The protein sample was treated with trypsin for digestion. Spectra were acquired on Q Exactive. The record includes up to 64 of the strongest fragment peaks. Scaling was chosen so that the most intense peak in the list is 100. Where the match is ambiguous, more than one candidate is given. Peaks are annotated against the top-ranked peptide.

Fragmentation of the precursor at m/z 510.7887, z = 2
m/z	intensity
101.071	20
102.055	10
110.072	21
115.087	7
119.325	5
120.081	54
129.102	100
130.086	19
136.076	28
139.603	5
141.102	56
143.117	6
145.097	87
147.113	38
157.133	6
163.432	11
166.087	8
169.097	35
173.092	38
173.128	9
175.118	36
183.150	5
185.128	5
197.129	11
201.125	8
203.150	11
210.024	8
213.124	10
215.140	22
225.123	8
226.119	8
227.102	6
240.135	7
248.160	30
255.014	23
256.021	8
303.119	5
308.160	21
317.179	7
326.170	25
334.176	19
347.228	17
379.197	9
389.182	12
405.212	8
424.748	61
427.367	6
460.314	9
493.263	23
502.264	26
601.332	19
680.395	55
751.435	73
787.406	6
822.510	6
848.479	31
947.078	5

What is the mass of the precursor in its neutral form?
It is 1019.563 Da, since (m/z − 1.00728) × 2 gives that value.

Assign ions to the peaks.
147.113: y1 +K; 248.160: y2 +T; 347.228: y3 +V; 460.314: y4 +L; 680.395: y6 +GY; 751.435: y7 +A; 848.479: y8 +P; 424.748: y8++; 173.092: b2 +TA; 129.102: y1-H2O; 130.086: y1-NH3; 145.097: a2; 141.102: int(AP-CO); 169.097: int(AP); 173.128: int(VT-CO); 201.125: int(VT); 226.119: int(PAG); 240.135: int(APA); 334.176: int(GYL); 389.182: int(PAGY); 405.212: int(AGYL); 502.264: int(PAGYL); 601.332: int(PAGYLV); 136.076: imm(Y)

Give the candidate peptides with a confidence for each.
{"TAPAGYLVTK": 0.99}

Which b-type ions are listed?
b2.

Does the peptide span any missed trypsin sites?
Zero missed sites.

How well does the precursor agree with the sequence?
The expected m/z is 510.7898, making the error -2.3 ppm.

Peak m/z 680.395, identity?
m/z 680.395, ion y6, the last 6 residues (GYLVTK), charge 1+.